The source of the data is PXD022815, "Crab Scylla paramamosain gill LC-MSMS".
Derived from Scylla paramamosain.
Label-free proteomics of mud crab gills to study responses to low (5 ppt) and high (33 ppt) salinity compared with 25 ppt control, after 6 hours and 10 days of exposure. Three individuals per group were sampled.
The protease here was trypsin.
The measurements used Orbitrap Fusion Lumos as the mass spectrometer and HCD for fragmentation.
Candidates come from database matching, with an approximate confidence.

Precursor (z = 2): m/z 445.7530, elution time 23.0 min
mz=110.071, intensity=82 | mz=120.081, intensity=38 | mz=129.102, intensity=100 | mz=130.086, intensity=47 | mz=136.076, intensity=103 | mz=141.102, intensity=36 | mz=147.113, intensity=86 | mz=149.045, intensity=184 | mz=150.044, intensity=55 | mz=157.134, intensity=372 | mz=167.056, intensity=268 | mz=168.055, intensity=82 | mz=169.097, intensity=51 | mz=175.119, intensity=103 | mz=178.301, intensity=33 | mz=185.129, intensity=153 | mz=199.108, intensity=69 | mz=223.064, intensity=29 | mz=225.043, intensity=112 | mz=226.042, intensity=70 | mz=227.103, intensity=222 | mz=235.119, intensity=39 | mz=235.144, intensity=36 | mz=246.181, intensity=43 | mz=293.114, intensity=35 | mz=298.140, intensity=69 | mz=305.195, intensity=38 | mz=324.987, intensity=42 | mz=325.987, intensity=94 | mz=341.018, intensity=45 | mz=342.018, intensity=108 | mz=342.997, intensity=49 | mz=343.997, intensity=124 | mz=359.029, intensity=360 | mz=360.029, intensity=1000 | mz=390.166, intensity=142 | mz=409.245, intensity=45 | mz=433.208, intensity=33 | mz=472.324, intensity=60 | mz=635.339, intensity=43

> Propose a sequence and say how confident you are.
ALAPEYVK (prob. 99%)

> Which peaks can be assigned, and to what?
y1 147.113, y2 246.181, y3 409.245, y5 635.339, b2 185.129, y1-H2O 129.102, y1-NH3 130.086, a2 157.134, Imm-Y 136.076

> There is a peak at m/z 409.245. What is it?
The ion y3 gives the peak at m/z 409.245; it corresponds to the last 3 residues (YVK), charge 1+.

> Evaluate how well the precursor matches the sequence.
Calculated m/z 445.7527 implies an error of +0.6 ppm.

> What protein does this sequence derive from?
Protein disulfide-isomerase (O3P69_013689, A0AAW0SPC2), residues 61 to 68.

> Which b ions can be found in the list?
b2.